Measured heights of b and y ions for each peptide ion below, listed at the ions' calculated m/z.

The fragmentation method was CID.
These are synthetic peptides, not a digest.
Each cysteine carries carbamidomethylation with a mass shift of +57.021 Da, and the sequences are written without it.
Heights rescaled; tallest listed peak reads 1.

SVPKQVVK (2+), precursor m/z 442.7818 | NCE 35
147.113 ... 0.01 "y1"
187.108 ... 0.05 "b2"
246.181 ... 0.01 "y2"
301.205 ... 0.01 "y5^2"
345.250 ... 0.01 "y3"
349.732 ... 1.00 "y6^2"
399.266 ... 0.01 "y7^2"
412.255 ... 0.01 "b4"
473.308 ... 0.01 "y4"
540.314 ... 0.01 "b5"
601.403 ... 0.01 "y5"
639.382 ... 0.01 "b6"
698.456 ... 0.34 "y6"
738.451 ... 0.03 "b7"
797.524 ... 0.01 "y7"

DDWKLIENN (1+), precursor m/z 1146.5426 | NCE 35
376.146 ... 0.01 "y3"
417.140 ... 0.07 "b3"
489.230 ... 0.01 "y4"
545.235 ... 0.07 "b4"
602.314 ... 0.05 "y5"
658.320 ... 0.32 "b5"
730.409 ... 0.09 "y6"
771.404 ... 0.63 "b6"
900.446 ... 0.44 "b7"
916.489 ... 1.00 "y7"
1014.489 ... 0.61 "b8"
1031.516 ... 0.30 "y8"

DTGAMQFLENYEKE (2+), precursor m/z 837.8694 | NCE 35
274.103 ... 0.04 "b3"
276.155 ... 0.25 "y2"
345.140 ... 0.15 "b4"
405.198 ... 0.21 "y3"
476.181 ... 0.24 "b5"
536.253 ... 0.07 "y8^2"
568.261 ... 0.35 "y4"
600.283 ... 0.03 "y9^2"
604.240 ... 0.27 "b6"
665.803 ... 0.14 "y10^2"
682.304 ... 0.81 "y5"
701.321 ... 0.04 "y11^2"
729.832 ... 0.24 "y12^2"
751.308 ... 0.58 "b7"
764.343 ... 0.28 "b13^2"
811.347 ... 1.00 "y6"
864.392 ... 0.43 "b8"
924.431 ... 0.80 "y7"
993.435 ... 0.47 "b9"
1071.499 ... 0.97 "y8"
1107.478 ... 0.26 "b10"
1199.558 ... 0.58 "y9"
1270.541 ... 0.38 "b11"
1330.598 ... 0.39 "y10"
1399.583 ... 0.78 "b12"
1401.635 ... 0.08 "y11"
1458.657 ... 0.08 "y12"
1527.678 ... 0.02 "b13"

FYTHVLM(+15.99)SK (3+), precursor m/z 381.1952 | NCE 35
147.113 ... 0.03 "y1"
191.094 ... 0.01 "y3^2"
234.145 ... 0.01 "y2"
247.636 ... 0.01 "y4^2"
275.126 ... 0.04 "b4^2"
297.170 ... 0.06 "y5^2"
311.139 ... 0.09 "b2"
324.661 ... 0.04 "b5^2"
365.699 ... 0.12 "y6^2"
381.180 ... 0.01 "y3"
381.203 ... 0.01 "b6^2"
412.187 ... 0.01 "b3"
416.223 ... 0.87 "y7^2"
454.720 ... 0.02 "b7^2"
494.264 ... 0.11 "y4"
497.755 ... 1.00 "y8^2"
498.236 ... 1.00 "b8^2"
549.246 ... 0.05 "b4"
593.333 ... 0.09 "y5"
648.314 ... 0.01 "b5"
730.392 ... 0.01 "y6"
761.398 ... 0.01 "b6"
831.439 ... 0.01 "y7"
908.433 ... 0.01 "b7"

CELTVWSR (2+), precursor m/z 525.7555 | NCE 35
175.119 ... 0.02 "y1"
262.151 ... 0.30 "y2"
274.153 ... 0.01 "y4^2"
290.081 ... 0.50 "b2"
324.677 ... 0.01 "y5^2"
381.219 ... 0.02 "y6^2"
403.165 ... 0.46 "b3"
445.740 ... 0.01 "y7^2"
448.230 ... 0.72 "y3"
504.212 ... 0.17 "b4"
547.299 ... 0.44 "y4"
603.281 ... 0.08 "b5"
648.346 ... 0.89 "y5"
761.430 ... 1.00 "y6"
789.360 ... 0.04 "b6"
876.392 ... 0.02 "b7"
890.473 ... 0.03 "y7"

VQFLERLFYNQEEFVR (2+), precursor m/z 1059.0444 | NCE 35
375.203 ... 0.07 "b3"
421.256 ... 0.17 "y3"
488.287 ... 0.01 "b4"
517.295 ... 0.01 "b8^2"
550.298 ... 0.24 "y4"
616.291 ... 0.02 "y9^2"
617.329 ... 0.02 "b5"
655.848 ... 0.02 "b10^2"
679.341 ... 0.06 "y5"
719.878 ... 0.02 "b11^2"
750.883 ... 1.00 "y11^2"
773.430 ... 0.22 "b6"
784.399 ... 0.07 "b12^2"
807.400 ... 0.07 "y6"
815.405 ... 0.08 "y12^2"
848.920 ... 0.03 "b13^2"
871.947 ... 0.08 "y13^2"
886.515 ... 0.14 "b7"
921.442 ... 0.27 "y7"
922.454 ... 0.13 "b14^2"
945.481 ... 0.22 "y14^2"
1009.510 ... 0.08 "y15^2"
1033.583 ... 0.27 "b8"
1084.506 ... 0.42 "y8"
1196.646 ... 0.23 "b9"
1231.574 ... 0.50 "y9"
1310.689 ... 0.17 "b10"
1344.658 ... 0.38 "y10"
1438.748 ... 0.13 "b11"
1500.759 ... 0.01 "y11"
1567.790 ... 0.33 "b12"
1629.802 ... 0.01 "y12"
1696.833 ... 0.30 "b13"
1742.886 ... 0.02 "y13"
1843.901 ... 0.06 "b14"
1889.954 ... 0.01 "y14"
1942.970 ... 0.17 "b15"

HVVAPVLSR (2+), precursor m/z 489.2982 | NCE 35
175.119 ... 0.14 "y1"
204.124 ... 0.01 "b4^2"
237.135 ... 0.40 "b2"
262.151 ... 0.02 "y2"
286.182 ... 0.01 "y5^2"
302.184 ... 0.01 "b6^2"
321.700 ... 0.02 "y6^2"
336.203 ... 0.08 "b3"
375.235 ... 0.06 "y3"
402.242 ... 0.02 "b8^2"
407.240 ... 0.07 "b4"
474.303 ... 0.07 "y4"
504.293 ... 0.02 "b5"
571.356 ... 0.14 "y5"
603.361 ... 0.09 "b6"
642.393 ... 0.20 "y6"
716.445 ... 0.07 "b7"
741.462 ... 1.00 "y7"
803.477 ... 0.02 "b8"
840.530 ... 0.12 "y8"

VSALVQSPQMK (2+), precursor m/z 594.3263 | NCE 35
187.108 ... 0.02 "b2"
258.145 ... 0.08 "b3"
278.153 ... 0.05 "y2"
359.681 ... 0.01 "y6^2"
371.229 ... 0.35 "b4"
406.212 ... 0.05 "y3"
409.215 ... 0.03 "y7^2"
465.758 ... 0.03 "y8^2"
470.297 ... 0.41 "b5"
501.276 ... 0.19 "y9^2"
503.265 ... 0.39 "y4"
544.792 ... 0.05 "y10^2"
590.297 ... 0.01 "y5"
598.356 ... 0.01 "b6"
685.388 ... 0.14 "b7"
718.355 ... 1.00 "y6"
782.441 ... 0.02 "b8"
817.424 ... 0.68 "y7"
910.499 ... 0.05 "b9"
930.508 ... 0.14 "y8"
1001.545 ... 0.11 "y9"
1041.540 ... 0.12 "b10"
1088.577 ... 0.02 "y10"

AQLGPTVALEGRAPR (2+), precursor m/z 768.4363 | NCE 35
272.172 ... 0.20 "y2"
313.187 ... 0.07 "b3"
343.209 ... 0.19 "y3"
370.208 ... 0.06 "b4"
435.251 ... 0.03 "y8^2"
467.261 ... 0.03 "b5"
484.785 ... 0.07 "y9^2"
499.310 ... 0.04 "y4"
535.309 ... 0.06 "y10^2"
556.331 ... 1.00 "y5"
568.309 ... 0.04 "b6"
583.836 ... 0.25 "y11^2"
597.336 ... 0.03 "b12^2"
612.346 ... 0.70 "y12^2"
667.377 ... 0.13 "b7"
668.888 ... 0.75 "y13^2"
681.380 ... 0.03 "b14^2"
685.374 ... 0.08 "y6"
732.918 ... 0.14 "y14^2"
738.414 ... 0.25 "b8"
798.458 ... 0.09 "y7"
851.499 ... 0.07 "b9"
869.495 ... 0.22 "y8"
968.564 ... 0.07 "y9"
980.541 ... 0.15 "b10"
1037.563 ... 0.03 "b11"
1069.611 ... 0.02 "y10"
1166.664 ... 0.11 "y11"
1193.664 ... 0.28 "b12"
1223.686 ... 0.13 "y12"
1264.701 ... 0.18 "b13"
1336.770 ... 0.06 "y13"
1361.754 ... 0.15 "b14"